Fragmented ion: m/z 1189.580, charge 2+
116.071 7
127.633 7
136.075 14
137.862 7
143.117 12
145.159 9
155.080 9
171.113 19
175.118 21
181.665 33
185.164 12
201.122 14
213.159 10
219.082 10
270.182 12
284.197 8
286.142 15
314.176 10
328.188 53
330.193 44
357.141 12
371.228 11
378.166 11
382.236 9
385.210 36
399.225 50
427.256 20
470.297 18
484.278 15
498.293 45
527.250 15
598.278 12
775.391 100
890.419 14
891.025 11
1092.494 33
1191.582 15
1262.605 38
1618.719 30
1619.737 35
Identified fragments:
175.12 y1
775.39 y8
890.42 y9
1092.49 y11
1262.61 y13
1618.72 y17
328.19 b3
427.26 b4
498.29 b5
470.30 a5
143.12 internal VA-CO
171.11 internal VA
185.16 internal IV-CO
213.16 internal IV
270.18 internal VAV
284.20 internal IVA
286.14 internal DAV
357.14 internal PGSD
399.23 internal DIVA
527.25 internal PGSDAV
136.08 immonium Y
Peptide call: VDIVAVYPGSDAVAMDAC(cam)VAAGAR (confidence 90%)
Formula: C101H164N28O34S2
Source protein: L-asparaginase (ansA, P9WPX5)
Organism: Mycobacterium tuberculosis
Residues whose order the peaks leave open: V1-I3, V6-Y7, P8-D11, A12-V13, A14-M15, A17-A23

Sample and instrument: In terms of species, the sample is from Mycobacterium tuberculosis H37Rv. Peptides were produced with trypsin as the protease. Measurements were performed with Orbitrap Eclipse as the instrument.